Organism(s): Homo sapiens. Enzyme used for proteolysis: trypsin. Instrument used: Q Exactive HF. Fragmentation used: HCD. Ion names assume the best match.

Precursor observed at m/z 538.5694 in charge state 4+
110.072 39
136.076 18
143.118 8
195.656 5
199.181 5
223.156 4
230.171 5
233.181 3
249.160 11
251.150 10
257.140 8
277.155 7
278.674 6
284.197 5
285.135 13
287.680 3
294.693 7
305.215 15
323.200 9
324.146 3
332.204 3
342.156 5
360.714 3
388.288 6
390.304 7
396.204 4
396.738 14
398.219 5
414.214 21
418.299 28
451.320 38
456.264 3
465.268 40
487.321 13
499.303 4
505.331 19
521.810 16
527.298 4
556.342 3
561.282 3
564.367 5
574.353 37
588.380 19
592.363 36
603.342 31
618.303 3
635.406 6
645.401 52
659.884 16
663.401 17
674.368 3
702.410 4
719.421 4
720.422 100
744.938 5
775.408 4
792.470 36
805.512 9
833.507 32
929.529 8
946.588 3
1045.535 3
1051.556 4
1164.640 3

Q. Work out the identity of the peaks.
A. y1+ (451.320), y2+ (588.380), y2++ (294.693), y3+ (645.401), y4+ (792.470), y4++ (396.738), y5+ (929.529), y5++ (465.268), y6++ (521.810), y7++ (603.342), y8++ (659.884), y10++ (744.938), b1+ (418.299), b2+ (505.331), b3+ (592.363), b4+ (663.401), b5+ (720.422), b6+ (833.507), b7+ (946.588), b2-H2O+ (487.321), b3-H2O+ (574.353), b5-H2O+ (702.410), a1+ (390.304), a3+ (564.367), a4+ (635.406), a6+ (805.512), internal-LH-CO (223.156), internal-IY-CO (249.160), internal-LH (251.150), internal-HF-CO (257.140), internal-IY (277.155), internal-GLI (284.197), internal-HF (285.135), internal-HFG (342.156), internal-LHF (398.219), internal-YLH (414.214), internal-IYLH (527.298), internal-YLHF (561.282), Imm-H (110.072), Imm-Y (136.076), whole tag (305.215)

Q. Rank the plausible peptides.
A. (tmtpro)-LSSAGLIYLHFGHK(tmtpro)
Probability correct: 99%

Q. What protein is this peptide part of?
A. MYG1 exonuclease (MYG1, Q9HB07), residues 129 to 142.